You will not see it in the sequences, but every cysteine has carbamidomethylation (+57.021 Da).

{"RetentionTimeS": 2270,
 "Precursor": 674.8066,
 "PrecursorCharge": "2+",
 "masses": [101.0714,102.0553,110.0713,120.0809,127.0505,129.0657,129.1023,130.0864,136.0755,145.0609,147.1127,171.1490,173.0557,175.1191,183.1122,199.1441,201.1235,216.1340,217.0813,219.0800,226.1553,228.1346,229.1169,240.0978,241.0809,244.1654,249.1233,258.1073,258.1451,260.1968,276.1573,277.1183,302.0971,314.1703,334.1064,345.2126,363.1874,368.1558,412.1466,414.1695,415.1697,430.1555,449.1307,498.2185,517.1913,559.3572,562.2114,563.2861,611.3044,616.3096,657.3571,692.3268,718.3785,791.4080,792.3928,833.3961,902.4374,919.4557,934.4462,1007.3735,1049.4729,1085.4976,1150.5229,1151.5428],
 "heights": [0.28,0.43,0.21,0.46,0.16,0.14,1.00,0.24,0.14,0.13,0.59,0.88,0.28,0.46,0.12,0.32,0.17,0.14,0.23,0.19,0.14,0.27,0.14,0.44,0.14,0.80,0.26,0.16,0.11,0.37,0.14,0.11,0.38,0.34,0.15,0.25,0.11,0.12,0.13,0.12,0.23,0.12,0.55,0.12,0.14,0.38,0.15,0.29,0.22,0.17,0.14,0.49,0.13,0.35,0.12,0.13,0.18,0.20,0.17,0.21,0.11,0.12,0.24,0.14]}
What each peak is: 129.1023 [y1-H2O], 244.1654 [y2], 147.1127 [y1], 692.3268 [y6], 102.0553 [imm E], 302.0971 [b3], 563.2861 [y5], 101.0714 [imm Q], 173.0557 [b2], 345.2126 [y3], 130.0864 [y1-NH3], 919.4557 [y8], 226.1553 [y2-H2O], 145.0609 [a2], 412.1466 [b4-H2O], 430.1555 [b4]
Peptide call: GDEQQVESMTPK (0.99)
Chemical formula: C54H89N15O23S
Precursor mass error: +0.7 ppm
Matched intensity: 35%
Cleavages seen: 8 of 11
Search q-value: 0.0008
Species: Homo sapiens
Residues whose order the peaks leave open: G1-D2, Q5-V6, S8-M9

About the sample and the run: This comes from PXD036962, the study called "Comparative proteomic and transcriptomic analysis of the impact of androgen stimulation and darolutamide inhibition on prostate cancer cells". The sample originates from Homo sapiens. Conditions of this sample: strain: VCaP; material: prostate cancer cell line. Digestion protease: trypsin. Instrument and fragmentation method: Q Exactive Plus, HCD.